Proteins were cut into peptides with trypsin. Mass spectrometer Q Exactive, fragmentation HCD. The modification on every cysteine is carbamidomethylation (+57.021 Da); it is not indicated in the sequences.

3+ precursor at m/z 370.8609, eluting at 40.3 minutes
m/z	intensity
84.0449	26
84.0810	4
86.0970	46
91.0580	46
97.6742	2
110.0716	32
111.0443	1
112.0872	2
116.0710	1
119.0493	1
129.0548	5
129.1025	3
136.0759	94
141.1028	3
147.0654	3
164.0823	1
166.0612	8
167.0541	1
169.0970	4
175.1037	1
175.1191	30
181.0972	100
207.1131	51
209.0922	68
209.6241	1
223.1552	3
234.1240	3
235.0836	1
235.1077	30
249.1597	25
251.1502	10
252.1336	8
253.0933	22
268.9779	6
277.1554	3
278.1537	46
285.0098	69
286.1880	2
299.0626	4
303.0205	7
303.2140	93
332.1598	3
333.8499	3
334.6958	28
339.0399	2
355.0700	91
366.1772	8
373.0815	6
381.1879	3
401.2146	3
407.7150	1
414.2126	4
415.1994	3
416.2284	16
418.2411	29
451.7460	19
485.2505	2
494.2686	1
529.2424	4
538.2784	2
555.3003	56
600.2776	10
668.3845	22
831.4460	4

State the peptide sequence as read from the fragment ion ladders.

Converting the precursor at m/z 370.8609 (3+) to neutral mass gives 1109.561 Da.

y-ion series, C-terminus onward, starting at 19.018 (water plus a proton):
y1 175.1191: +156.1013 = R
y2 303.2140: +128.0949 = K
y3 418.2411: +115.0271 = D
y4 555.3003: +137.0592 = H
y5 668.3845: +113.0842 = L/I
y6 831.4460: +163.0615 = Y
Whole peptide (MH+) minus the last y ion: 279.12 = a gap, left open

What the steps support is (279.12 Da)YLHDKR; they leave the rest open. Leu and Ile weigh the same, so both are written L.

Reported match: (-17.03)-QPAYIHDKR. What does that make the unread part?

279.12 = (-17.03)-QPA (calculated 279.122)
The whole peptide comes to 1109.562 Da, against 1109.561 measured.

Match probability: 99%
Fragment assignments:
84.0449,a1
84.0810,imm K-NH3
86.0970,imm L/I
110.0716,imm H
112.0872,imm R-NH3
136.0759,imm Y
141.1028,int PA-CO
169.0970,int PA
175.1191,y1
181.0972,a2
207.1131,int AY-CO
209.0922,b2
209.6241,y3^2
223.1552,int IH-CO
235.1077,int AY
249.1597,int YI-CO
251.1502,int IH
252.1336,a3
253.0933,int HD
277.1554,int YI
278.1537,y4^2
286.1880,y2-NH3
303.2140,y2
332.1598,int PAY
333.8499,y8^3
334.6958,y5^2
366.1772,int IHD
381.1879,int HDK
401.2146,y3-NH3
407.7150,y6-NH3^2
414.2126,int YIH
416.2284,y6^2
418.2411,y3
451.7460,y7^2
485.2505,int AYIH
494.2686,int IHDK
529.2424,int YIHD
538.2784,y4-NH3
555.3003,y4
668.3845,y5
831.4460,y6